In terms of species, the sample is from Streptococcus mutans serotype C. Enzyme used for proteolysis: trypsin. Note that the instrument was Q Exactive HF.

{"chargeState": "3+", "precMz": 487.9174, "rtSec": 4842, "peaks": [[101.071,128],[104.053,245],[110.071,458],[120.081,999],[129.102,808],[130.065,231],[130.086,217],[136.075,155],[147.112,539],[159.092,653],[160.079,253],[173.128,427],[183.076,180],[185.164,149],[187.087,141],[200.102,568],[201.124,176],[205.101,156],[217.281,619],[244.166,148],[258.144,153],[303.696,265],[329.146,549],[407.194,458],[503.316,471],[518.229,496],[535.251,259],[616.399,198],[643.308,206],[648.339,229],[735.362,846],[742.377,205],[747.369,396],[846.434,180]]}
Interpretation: AQEVWLSLQMEK
Confidence: firm
Explained intensity: 57%; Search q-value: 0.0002; Observed mass: 1460.730 Da
Fragment ions: 147.112 is y(1) +K, 407.194 is y(3) +ME, 535.251 is y(4) +Q, 648.339 is y(5) +L, 735.362 is y(6) +S, 200.102 is b(2) +AQ, 329.146 is b(3) +E, 129.102 is y(1)-H2O, 130.086 is y(1)-NH3, 258.144 is y(2)-H2O, 518.229 is y(4)-NH3, 183.076 is b(2)-NH3, 173.128 is int LS-CO, 201.124 is int LS, 101.071 is imm Q, 104.053 is imm M, 159.092 is imm W